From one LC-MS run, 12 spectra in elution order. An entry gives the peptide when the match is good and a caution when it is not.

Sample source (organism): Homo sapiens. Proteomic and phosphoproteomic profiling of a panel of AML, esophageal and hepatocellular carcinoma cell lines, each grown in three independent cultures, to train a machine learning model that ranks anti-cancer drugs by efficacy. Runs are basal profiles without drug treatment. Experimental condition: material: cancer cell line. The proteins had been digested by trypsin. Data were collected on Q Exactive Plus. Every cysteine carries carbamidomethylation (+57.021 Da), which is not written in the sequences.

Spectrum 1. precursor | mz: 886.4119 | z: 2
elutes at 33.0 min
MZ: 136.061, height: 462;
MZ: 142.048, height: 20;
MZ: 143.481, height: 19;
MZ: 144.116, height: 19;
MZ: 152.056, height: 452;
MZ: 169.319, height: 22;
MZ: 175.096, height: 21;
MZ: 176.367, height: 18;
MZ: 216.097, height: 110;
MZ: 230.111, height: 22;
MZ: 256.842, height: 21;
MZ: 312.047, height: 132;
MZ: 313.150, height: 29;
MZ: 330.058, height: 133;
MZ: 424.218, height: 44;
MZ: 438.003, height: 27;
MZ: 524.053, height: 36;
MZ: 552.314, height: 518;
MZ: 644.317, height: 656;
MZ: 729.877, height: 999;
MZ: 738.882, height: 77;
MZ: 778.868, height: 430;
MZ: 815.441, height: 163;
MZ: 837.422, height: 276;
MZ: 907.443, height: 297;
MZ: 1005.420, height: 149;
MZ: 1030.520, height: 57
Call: TNPPTQKPPS(ph)PPMSGR (prob. 0.90)
PTMs: phosphorylation on S10 | Formula: C72H119N22O26PS | Error: -1.8 ppm | Matched intensity: 68%
Peaks accounted for: y14-H3PO4++ (729.877) | y6 (644.317) | PPTQK internal (552.314) | y14++ (778.868) | y9-H3PO4 (907.443) | precursor-H3PO4++ (837.422) | y9 (1005.420) | b2 (216.097) | b8-NH3++ (424.218) | b3 (313.150) | TQ internal (230.111)

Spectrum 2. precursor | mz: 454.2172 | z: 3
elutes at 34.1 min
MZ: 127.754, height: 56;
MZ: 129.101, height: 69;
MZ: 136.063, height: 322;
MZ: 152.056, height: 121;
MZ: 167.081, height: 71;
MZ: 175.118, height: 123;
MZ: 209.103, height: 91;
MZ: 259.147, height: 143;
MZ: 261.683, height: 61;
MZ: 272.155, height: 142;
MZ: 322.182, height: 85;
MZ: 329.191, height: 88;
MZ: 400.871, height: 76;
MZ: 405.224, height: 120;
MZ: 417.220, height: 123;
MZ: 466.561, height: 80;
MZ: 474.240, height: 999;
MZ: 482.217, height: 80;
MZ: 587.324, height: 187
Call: HALTS(ph)PSLGGQGR (prob. 0.80) or HALTSPS(ph)LGGQGR (prob. 0.10) or HALT(ph)SPSLGGQGR (prob. 0.10)
Peaks accounted for, taking the likeliest candidate: y5 (474.240) | y6 (587.324) | y4 (417.220) | y1 (175.118) | b4-H2O (405.224) | b2 (209.103) | b3 (322.182)

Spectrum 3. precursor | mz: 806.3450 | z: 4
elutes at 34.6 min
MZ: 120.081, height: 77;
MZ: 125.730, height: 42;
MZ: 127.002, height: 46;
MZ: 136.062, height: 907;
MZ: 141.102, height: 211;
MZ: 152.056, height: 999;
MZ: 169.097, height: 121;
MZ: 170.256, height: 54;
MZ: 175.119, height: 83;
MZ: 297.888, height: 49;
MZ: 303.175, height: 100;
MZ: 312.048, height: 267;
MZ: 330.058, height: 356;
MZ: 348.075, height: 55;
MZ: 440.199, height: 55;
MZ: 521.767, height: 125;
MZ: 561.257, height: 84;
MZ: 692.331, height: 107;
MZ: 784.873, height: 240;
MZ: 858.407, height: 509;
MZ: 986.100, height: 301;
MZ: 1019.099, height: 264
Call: APSEEELHGDQTDFGQGSQS(ph)PQKQEEQR (prob. 0.65) or APSEEELHGDQTDFGQGS(ph)QSPQKQEEQR (prob. 0.25)
Peaks accounted for, taking the likeliest candidate: y15-H3PO4++ (858.407) | y14-H3PO4++ (784.873) | a2 (141.102) | y8++ (521.767) | b2 (169.097) | y12-H3PO4++ (692.331) | y2 (303.175) | y4 (561.257) | y1 (175.119) | imm. F (120.081)

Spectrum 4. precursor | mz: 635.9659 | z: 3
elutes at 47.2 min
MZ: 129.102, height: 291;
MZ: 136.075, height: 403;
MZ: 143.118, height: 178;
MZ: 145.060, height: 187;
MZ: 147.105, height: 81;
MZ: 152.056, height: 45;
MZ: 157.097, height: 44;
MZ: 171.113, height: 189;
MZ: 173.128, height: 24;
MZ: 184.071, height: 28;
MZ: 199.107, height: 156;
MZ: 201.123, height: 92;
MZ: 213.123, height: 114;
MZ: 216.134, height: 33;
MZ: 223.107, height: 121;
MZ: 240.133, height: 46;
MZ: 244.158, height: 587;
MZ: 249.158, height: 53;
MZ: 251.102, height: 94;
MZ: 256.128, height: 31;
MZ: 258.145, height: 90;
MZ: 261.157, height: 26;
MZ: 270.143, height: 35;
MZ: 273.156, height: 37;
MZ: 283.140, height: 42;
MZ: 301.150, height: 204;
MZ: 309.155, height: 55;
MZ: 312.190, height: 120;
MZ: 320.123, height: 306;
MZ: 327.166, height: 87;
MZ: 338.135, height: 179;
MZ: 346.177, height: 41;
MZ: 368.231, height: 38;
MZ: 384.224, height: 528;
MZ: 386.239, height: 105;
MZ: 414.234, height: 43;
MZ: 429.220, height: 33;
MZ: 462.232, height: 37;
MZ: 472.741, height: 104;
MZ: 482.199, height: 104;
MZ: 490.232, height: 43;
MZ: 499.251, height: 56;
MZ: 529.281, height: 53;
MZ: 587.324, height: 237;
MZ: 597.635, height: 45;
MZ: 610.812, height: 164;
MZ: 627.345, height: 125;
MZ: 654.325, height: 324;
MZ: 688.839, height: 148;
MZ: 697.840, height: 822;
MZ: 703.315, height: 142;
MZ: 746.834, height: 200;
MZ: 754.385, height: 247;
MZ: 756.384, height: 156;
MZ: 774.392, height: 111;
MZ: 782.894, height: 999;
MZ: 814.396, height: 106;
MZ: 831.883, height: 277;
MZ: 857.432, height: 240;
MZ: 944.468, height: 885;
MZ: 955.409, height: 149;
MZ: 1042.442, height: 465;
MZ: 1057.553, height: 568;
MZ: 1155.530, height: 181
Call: SGVGLSSYLSTEKDAS(ph)PK (prob. 0.99)
PTMs: phosphorylation on S16 | Formula: C78H129N20O33P | Error: -0.5 ppm | Matched intensity: 79%
Peaks accounted for: y15-H3PO4++ (782.894) | y9-H3PO4 (944.468) | y13-H3PO4++ (697.840) | y10-H3PO4 (1057.553) | y4-H3PO4 (384.224) | y9 (1042.442) | imm. Y (136.075) | y12-H3PO4++ (654.325) | SSY-H2O internal (320.123) | y1-H2O (129.102) | y14-H3PO4++ (754.385) | y8-H3PO4 (857.432) | b4 (301.150) | y13++ (746.834) | GL internal (171.113) | b2 (145.060) | y10 (1155.530) | SSY internal (338.135) | GL-CO internal (143.118) | y11-H3PO4++ (610.812) | y7-H3PO4 (756.384) | y8 (955.409) | y12++ (703.315) | y6-H3PO4 (627.345) | SY-CO internal (223.107) | a5 (386.239) | y9-H3PO4++ (472.741) | y4 (482.199) | SY internal (251.102) | LS internal (201.123) | EK internal (258.145) | y5-H3PO4 (499.251) | y10-H3PO4++ (529.281) | EK-H2O internal (240.133) | y3-H3PO4++ (157.097) | b5 (414.234) | b4-H2O (283.140) | a4 (273.156) | y8-H3PO4++ (429.220) | a3 (216.134) | LS-CO internal (173.128)

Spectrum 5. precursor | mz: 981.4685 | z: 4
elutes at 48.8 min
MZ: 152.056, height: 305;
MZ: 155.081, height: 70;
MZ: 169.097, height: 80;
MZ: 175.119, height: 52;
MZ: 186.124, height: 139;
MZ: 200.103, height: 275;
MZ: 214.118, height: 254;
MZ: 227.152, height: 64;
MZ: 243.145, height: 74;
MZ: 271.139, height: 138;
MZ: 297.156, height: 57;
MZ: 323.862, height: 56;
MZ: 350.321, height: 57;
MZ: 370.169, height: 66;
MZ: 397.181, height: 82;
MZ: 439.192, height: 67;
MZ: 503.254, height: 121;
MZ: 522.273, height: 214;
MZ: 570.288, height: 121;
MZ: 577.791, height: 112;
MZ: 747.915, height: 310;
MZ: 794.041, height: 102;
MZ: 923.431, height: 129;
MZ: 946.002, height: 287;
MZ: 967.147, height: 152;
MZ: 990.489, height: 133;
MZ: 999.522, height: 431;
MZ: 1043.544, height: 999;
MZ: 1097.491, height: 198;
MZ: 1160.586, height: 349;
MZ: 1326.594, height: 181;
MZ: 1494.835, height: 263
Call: GAAAADLLSSS(ph)PESQHGGTQSPGGGQPLLQPTKVDAAEGR (prob. 0.20) or GAAAADLLSSSPESQHGGTQS(ph)PGGGQPLLQPTKVDAAEGR (prob. 0.20) or GAAAADLLSS(ph)SPESQHGGTQSPGGGQPLLQPTKVDAAEGR (prob. 0.05) or GAAAADLLSSSPES(ph)QHGGTQSPGGGQPLLQPTKVDAAEGR (prob. 0.05)
Peaks accounted for, taking the likeliest candidate: y10 (1043.544) | y14++ (747.915) | y19++ (946.002) | b3 (200.103) | y14 (1494.835) | AAA internal (214.118) | y10++ (522.273) | y29+++ (967.147) | b4 (271.139) | b7 (570.288) | y5 (503.254) | y11-NH3++ (577.791) | PGGGQ internal (397.181) | a4 (243.145) | PG internal (155.081) | b6-H2O (439.192) | QSPG internal (370.169) | y1 (175.119)

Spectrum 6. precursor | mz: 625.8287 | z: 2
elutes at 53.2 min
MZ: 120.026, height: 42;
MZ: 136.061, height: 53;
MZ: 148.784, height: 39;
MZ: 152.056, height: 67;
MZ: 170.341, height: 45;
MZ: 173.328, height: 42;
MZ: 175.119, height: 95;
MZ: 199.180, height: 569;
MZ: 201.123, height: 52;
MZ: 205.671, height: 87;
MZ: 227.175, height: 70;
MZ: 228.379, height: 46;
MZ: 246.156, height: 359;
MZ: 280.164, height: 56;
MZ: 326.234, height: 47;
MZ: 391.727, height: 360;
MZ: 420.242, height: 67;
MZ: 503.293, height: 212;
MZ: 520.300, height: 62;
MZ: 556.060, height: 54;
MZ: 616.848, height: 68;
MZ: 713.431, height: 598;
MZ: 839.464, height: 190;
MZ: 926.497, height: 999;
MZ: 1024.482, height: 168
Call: IISGS(ph)PLGSLAR (prob. 0.98)
PTMs: phosphorylation on S5 | Formula: C51H92N15O19P | Error: -0.2 ppm | Matched intensity: 81%
Peaks accounted for: y10-H3PO4 (926.497) | y7 (713.431) | a2 (199.180) | y8-H3PO4++ (391.727) | y2 (246.156) | y5 (503.293) | y10 (1024.482) | y1 (175.119) | b2 (227.175) | y9-H3PO4++ (420.242) | y11-H3PO4++ (520.300) | IS internal (201.123)

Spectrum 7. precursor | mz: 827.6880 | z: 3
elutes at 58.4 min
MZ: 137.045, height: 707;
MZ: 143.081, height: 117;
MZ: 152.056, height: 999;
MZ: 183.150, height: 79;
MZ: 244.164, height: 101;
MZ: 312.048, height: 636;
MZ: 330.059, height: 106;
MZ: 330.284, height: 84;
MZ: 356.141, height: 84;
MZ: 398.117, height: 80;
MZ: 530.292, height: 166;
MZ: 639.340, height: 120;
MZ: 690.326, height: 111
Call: AASS(ph)PDGFFWTQGSPKPGTAS(ph)PK (prob. 0.20) or AASSPDGFFWTQGS(ph)PKPGTAS(ph)PK (prob. 0.20) or AAS(ph)SPDGFFWTQGSPKPGTAS(ph)PK (prob. 0.05)
Peaks accounted for, taking the likeliest candidate: y7-H3PO4 (639.340) | b2 (143.081) | y2 (244.164)

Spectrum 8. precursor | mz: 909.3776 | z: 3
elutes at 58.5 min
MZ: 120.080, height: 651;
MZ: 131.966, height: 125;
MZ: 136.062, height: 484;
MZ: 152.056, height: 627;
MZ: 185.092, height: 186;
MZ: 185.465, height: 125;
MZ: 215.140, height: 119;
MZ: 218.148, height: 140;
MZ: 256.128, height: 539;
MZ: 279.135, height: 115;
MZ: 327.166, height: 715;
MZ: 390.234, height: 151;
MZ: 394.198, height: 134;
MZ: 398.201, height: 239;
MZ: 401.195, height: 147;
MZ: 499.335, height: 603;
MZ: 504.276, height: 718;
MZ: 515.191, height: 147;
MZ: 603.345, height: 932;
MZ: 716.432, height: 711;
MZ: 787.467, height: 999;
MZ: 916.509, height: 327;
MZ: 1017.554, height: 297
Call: M(ox)SES(ph)PTPCSGSSFEETEALVNTAAK (prob. 0.40) or M(ox)SESPT(ph)PCSGSSFEETEALVNTAAK (prob. 0.20) or M(ox)S(ph)ESPTPCSGSSFEETEALVNTAAK (prob. 0.10) or M(ox)SESPTPCSGSS(ph)FEETEALVNTAAK (prob. 0.10)
Peaks accounted for, taking the likeliest candidate: y8 (787.467) | y6 (603.345) | y5 (504.276) | y7 (716.432) | imm. F (120.080) | y9 (916.509) | y10 (1017.554) | y4 (390.234) | y2 (218.148)

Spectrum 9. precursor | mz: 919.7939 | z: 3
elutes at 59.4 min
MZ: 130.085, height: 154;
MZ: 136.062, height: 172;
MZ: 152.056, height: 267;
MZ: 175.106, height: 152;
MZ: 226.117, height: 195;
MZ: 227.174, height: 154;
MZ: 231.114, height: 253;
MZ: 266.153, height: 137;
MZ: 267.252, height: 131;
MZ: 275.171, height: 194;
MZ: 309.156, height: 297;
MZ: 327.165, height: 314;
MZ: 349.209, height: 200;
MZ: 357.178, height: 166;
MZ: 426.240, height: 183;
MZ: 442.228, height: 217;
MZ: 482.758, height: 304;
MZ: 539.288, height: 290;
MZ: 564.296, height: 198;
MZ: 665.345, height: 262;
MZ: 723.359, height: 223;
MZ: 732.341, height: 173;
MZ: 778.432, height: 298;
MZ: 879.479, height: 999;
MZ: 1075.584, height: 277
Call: TTPSATSLPQTVVMTS(ph)PVTLTSQTTK (prob. 0.30) or TT(ph)PSATSLPQTVVMTSPVTLTSQTTK (prob. 0.10)
Peaks accounted for, taking the likeliest candidate: y8 (879.479) | PQT internal (327.165) | y7 (778.432) | PQT-H2O internal (309.156) | y10 (1075.584) | y6 (665.345) | VM internal (231.114) | y3 (349.209) | y5 (564.296) | PQ internal (226.117) | TPSA internal (357.178) | y1-NH3 (130.085) | y3++ (175.106)

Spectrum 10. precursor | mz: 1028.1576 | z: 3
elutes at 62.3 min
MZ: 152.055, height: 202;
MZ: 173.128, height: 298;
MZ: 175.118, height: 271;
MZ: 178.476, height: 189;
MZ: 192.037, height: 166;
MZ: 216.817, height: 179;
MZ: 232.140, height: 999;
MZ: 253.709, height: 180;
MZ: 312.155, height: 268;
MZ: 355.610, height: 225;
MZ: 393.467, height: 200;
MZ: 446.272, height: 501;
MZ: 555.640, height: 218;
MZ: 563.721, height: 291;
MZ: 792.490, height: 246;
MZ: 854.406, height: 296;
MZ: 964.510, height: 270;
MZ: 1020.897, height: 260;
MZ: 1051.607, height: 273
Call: TVQPVAM(ox)GPDGLPVDASSVS(ph)NNYIQTLGR (prob. 0.20) or TVQPVAM(ox)GPDGLPVDASS(ph)VSNNYIQTLGR (prob. 0.20) or TVQPVAM(ox)GPDGLPVDAS(ph)SVSNNYIQTLGR (prob. 0.10) or TVQPVAM(ox)GPDGLPVDASSVSNNY(ph)IQTLGR (prob. 0.05)
Peaks accounted for, taking the likeliest candidate: y2 (232.140) | y4 (446.272) | a2 (173.128) | y1 (175.118) | y8 (964.510) | b3-NH3 (312.155)

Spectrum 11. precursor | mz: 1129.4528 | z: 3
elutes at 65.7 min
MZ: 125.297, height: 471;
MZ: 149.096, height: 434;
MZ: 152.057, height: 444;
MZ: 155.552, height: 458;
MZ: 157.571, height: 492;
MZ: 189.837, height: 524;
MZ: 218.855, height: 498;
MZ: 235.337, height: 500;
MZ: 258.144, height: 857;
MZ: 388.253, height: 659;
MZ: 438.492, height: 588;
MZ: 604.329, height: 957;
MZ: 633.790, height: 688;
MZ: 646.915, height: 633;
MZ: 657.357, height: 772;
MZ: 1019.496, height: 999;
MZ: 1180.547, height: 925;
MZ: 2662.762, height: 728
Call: LPPTFFCGVCS(ph)DTDEDNGNGEDFQSELQK (prob. 0.30) or LPPTFFCGVCSDT(ph)DEDNGNGEDFQSELQK (prob. 0.25)
Peaks accounted for, taking the likeliest candidate: b9 (1019.496) | y5 (604.329) | y10 (1180.547) | y2-NH3 (258.144) | y3 (388.253)

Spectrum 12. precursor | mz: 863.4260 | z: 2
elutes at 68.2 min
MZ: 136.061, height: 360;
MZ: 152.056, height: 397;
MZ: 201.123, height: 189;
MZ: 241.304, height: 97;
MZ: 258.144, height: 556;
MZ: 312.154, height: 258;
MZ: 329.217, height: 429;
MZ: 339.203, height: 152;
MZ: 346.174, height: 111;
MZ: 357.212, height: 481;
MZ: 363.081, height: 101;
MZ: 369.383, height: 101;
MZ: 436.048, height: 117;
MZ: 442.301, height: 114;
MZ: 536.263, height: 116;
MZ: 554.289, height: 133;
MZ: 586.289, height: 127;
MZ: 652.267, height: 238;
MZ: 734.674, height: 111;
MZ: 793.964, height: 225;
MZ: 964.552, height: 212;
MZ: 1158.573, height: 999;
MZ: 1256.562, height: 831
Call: SLGVLPFTLNSGS(ph)PEK (prob. 0.65) or SLGVLPFTLNS(ph)GSPEK (prob. 0.20)
Peaks accounted for, taking the likeliest candidate: y11-H3PO4 (1158.573) | y11 (1256.562) | b3 (258.144) | b4 (357.212) | a4 (329.217) | b2 (201.123) | b4-H2O (339.203) | y6-H3PO4 (586.289) | PFT internal (346.174)